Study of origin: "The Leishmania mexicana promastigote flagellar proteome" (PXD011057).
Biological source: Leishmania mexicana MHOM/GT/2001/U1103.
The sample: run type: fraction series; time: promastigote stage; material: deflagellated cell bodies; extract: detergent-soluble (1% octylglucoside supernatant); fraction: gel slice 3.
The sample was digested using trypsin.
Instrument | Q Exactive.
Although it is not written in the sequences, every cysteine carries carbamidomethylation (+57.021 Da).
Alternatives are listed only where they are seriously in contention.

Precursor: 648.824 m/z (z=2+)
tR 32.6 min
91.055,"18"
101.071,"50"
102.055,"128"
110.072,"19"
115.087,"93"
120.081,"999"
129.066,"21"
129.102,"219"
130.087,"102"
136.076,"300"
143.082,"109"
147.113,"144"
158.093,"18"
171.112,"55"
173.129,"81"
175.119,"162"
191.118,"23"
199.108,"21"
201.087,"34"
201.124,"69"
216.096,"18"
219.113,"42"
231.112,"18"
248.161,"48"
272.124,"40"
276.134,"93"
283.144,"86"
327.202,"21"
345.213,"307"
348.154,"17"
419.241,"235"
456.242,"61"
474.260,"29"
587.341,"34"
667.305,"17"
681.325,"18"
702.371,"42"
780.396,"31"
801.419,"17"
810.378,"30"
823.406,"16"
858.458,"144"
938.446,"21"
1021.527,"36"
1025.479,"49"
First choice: GAFYGVDIEPTK [0.99]
Modifications: none
Elemental formula: C60H89N13O19
Cleavages seen: 9 of 11
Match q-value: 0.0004
Protein match: Uncharacterized protein (LMXM_08_0410, E9AMC0)
Organism: Leishmania mexicana
Neutral mass: 1295.633 Da
Fragment annotation:
147.113  y1
248.161  y2
345.213  y3
474.260  y4
587.341  y5
702.371  y6
858.458  y8
1021.527  y9
129.066  b2
276.134  b3
823.406  b8
129.102  y1-18
130.087  y1-17
327.202  y3-18
456.242  y4-18
101.071  a2
171.112  int. PT-28
191.118  int. AF-28
199.108  int. PT
219.113  int. AF
272.124  int. GVD
102.055  E immonium
120.081  F immonium
136.076  Y immonium